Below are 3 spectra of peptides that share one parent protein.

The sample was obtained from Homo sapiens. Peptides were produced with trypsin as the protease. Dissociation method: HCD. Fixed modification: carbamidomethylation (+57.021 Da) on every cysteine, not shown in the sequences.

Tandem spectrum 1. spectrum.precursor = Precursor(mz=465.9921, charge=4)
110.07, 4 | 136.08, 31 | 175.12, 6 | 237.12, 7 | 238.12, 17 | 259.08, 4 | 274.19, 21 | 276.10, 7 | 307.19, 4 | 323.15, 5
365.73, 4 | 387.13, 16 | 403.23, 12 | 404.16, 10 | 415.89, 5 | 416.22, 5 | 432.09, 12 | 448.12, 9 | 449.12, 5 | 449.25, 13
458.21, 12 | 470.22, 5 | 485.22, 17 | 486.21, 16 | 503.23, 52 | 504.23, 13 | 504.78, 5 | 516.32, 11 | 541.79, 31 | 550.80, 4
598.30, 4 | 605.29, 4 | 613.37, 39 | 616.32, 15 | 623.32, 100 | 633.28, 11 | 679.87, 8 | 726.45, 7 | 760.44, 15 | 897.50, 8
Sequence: QM(ox)QVLYGQHFPIEVR [almost certain]
Peak identities:
imm. H 110.07
imm. Y 136.08
y1+ 175.12
b2-NH3+ 259.08
y2+ 274.19
b2+ 276.10
y5++ 307.19
GQH internal 323.15
b3-NH3+ 387.13
y3+ 403.23
b3+ 404.16
y10+++ 415.89
y10+++ M+1 416.22
y7++ 449.25
GQHF internal 470.22
b4-H2O+ 485.22
b4-NH3+ 486.21
b4+ 503.23
y4+ 516.32
y9++ 541.79
b5-H2O+ 598.30
y5+ 613.37
b5+ 616.32
y10++ 623.32
y11++ 679.87
y6+ 760.44
y7+ 897.50

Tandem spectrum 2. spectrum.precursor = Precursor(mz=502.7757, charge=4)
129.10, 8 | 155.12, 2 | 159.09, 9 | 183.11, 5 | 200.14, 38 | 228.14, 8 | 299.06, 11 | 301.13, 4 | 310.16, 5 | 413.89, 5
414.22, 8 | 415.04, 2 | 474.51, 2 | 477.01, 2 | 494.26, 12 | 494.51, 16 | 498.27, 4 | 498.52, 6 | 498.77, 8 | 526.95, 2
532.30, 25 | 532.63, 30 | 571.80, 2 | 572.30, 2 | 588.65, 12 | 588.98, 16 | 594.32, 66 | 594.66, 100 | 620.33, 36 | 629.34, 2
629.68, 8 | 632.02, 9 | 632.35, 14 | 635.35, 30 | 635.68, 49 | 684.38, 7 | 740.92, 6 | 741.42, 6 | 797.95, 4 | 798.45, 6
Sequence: NLWNLKPFTTRDFSIR [almost certain]
Peak identities:
imm. W 159.09
a2+ 200.14
b2+ 228.14
WN internal 301.13
y10+++ 413.89
y8++ 498.27
precursor-NH3++++ 498.52
b8-NH3++ 498.77
y13+++ 532.30
y13+++ M+1 532.63
y9++ 571.80
y9++ M+1 572.30
y14+++ 594.32
y14+++ M+1 594.66
y10++ 620.33
y15+++ 632.02
y15+++ M+1 632.35
y11++ 684.38
y12++ 740.92
y12++ M+1 741.42
y13++ 797.95
y13++ M+1 798.45

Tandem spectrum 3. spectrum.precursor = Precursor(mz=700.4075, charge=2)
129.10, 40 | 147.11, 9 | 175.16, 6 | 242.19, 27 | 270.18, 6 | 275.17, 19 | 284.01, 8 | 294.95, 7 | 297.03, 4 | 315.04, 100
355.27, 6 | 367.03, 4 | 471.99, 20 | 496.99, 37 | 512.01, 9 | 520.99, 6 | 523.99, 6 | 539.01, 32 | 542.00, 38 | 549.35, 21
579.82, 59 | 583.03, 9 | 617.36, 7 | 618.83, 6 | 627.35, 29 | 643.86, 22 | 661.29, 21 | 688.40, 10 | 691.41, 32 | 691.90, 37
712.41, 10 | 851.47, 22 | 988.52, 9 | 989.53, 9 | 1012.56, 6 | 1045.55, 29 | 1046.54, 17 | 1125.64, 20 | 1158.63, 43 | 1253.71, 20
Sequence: IKLGHYATQLQK [almost certain]
Peak identities:
y1-H2O+ 129.10
y1+ 147.11
b2+ 242.19
y2+ 275.17
b3+ 355.27
b5+ 549.35
y10++ 579.82
y5+ 617.36
b11-NH3++ 618.83
b11++ 627.35
y11++ 643.86
y6+ 688.40
precursor-H2O++ 691.41
precursor-NH3++ 691.90
b6+ 712.41
y7+ 851.47
y8+ 988.52
y8+ M+1 989.53
b9+ 1012.56
y9+ 1045.55
b10+ 1125.64
y10+ 1158.63
b11+ 1253.71

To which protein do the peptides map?
Signal transducer and activator of transcription 5A (STAT5A, P42229).

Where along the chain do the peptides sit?
QMQVLYGQHFPIEVR (17-31), IKLGHYATQLQK (85-96), NLWNLKPFTTRDFSIR (639-654).

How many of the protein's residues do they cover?
In residues: 43 of 794, or 5%.